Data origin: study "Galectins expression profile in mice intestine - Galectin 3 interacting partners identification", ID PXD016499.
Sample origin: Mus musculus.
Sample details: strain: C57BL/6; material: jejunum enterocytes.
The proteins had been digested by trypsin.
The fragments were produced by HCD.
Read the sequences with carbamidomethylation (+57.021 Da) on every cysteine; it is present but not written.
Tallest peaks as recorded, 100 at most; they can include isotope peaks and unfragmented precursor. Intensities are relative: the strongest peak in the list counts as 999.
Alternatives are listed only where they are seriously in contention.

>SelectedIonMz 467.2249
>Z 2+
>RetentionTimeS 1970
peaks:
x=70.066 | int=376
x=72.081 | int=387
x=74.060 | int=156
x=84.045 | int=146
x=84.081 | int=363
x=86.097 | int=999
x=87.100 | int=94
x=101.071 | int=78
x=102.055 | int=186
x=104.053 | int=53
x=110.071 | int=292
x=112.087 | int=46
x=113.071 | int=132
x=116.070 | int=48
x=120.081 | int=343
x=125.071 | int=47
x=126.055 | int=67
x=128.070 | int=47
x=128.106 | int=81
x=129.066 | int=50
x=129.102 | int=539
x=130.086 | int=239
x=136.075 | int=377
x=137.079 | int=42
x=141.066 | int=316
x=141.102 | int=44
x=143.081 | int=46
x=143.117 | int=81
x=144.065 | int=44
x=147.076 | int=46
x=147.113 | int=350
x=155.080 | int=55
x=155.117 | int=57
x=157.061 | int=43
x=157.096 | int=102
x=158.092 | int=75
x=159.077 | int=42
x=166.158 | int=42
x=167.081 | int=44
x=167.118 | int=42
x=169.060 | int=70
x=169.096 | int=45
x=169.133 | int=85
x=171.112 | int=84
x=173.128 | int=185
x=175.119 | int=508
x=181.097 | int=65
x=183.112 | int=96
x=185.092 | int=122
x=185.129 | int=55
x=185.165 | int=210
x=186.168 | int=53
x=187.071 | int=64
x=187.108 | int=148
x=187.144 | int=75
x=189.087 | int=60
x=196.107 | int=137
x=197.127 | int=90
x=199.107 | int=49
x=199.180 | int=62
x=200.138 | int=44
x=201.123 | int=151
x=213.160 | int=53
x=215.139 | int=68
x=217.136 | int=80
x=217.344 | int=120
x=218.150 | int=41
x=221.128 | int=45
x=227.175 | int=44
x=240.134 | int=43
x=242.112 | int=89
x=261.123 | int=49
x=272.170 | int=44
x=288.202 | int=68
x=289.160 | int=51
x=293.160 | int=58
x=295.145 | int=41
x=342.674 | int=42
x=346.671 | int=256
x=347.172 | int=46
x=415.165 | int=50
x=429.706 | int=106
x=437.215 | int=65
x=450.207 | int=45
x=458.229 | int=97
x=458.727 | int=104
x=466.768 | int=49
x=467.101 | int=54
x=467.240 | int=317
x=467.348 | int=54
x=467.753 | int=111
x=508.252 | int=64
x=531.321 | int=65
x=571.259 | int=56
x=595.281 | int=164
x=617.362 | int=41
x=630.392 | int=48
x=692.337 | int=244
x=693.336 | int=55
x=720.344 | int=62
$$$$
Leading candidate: [Delta:H(2)C(2)]-GGTPSAFDR (prob. 75%)
Neutral mass: 932.435 Da
Assignments: 175.119 (y1), 70.066 (imm P), 120.081 (imm F), 141.066 (b2), 346.671 (y6++), 692.337 (y6), 595.281 (y5), 74.060 (imm T), 84.045 (b1), 113.071 (a2), 242.112 (b3), 158.092 (y1-NH3), 437.215 (y3), 508.252 (y4), 693.336 (y6 isotope), 112.087 (imm R-NH3), 347.172 (y6++ isotope)